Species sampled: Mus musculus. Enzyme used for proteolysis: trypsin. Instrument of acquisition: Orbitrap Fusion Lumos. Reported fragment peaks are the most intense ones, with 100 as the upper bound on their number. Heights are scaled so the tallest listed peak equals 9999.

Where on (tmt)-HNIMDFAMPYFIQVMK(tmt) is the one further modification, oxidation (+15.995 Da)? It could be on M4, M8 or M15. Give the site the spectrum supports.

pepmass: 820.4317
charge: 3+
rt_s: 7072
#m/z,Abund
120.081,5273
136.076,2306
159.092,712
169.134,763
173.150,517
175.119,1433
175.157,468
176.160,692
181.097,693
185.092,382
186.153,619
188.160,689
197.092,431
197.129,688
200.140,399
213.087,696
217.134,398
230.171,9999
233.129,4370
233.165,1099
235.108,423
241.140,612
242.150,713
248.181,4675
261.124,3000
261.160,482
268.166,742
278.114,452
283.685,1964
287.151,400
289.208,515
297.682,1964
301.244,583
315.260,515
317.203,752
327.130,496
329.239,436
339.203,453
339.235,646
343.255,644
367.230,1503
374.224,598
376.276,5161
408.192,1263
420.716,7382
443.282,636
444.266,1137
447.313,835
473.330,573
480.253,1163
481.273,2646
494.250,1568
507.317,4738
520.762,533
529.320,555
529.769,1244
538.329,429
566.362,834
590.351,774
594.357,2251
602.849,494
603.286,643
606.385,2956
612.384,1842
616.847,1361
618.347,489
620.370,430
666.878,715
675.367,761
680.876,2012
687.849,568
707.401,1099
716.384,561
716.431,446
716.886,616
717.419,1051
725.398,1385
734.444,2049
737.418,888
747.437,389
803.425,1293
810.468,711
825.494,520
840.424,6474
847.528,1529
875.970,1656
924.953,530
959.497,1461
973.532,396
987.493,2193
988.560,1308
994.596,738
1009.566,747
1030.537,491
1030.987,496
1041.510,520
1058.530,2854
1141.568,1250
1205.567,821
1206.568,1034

The answer is M8, corresponding to (tmt)-HNIMDFAM(ox)PYFIQVMK(tmt). b5^2+ at 420.716, b5 at 840.424 and b7 at 1058.530 can be explained by M8 but not by M4. The modification must be on M8, not on M15, to fit y2 at 507.317, y3 at 606.385 and y4 at 734.444.

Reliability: 99%
What each peak is: y1 at 376.28, y2 at 507.32, y3 at 606.39, y4 at 734.44, y5 at 847.53, y6 at 994.60, b1 at 367.23, b2 at 481.27, b2^2+ at 241.14, b3 at 594.36, b3^2+ at 297.68, b4 at 725.40, b5 at 840.42, b5^2+ at 420.72, b6 at 987.49, b6^2+ at 494.25, b7 at 1058.53, b7^2+ at 529.77, b8 at 1205.57, b8^2+ at 603.29, y4-H2O at 716.43, y4-NH3 at 717.42, y13-NH3^2+ at 924.95, b7-NH3 at 1041.51, b7-H2O^2+ at 520.76, b8-CH4SO at 1141.57, a1 at 339.24, a3 at 566.36, a6 at 959.50, a7 at 1030.54, PY-CO internal at 233.13, FI-CO internal at 233.17, IQ internal at 242.15, PY internal at 261.12, FI internal at 261.16, PYF internal at 408.19, imm F at 120.08, imm Y at 136.08, tag ion at 230.17, b8 isotope at 1206.57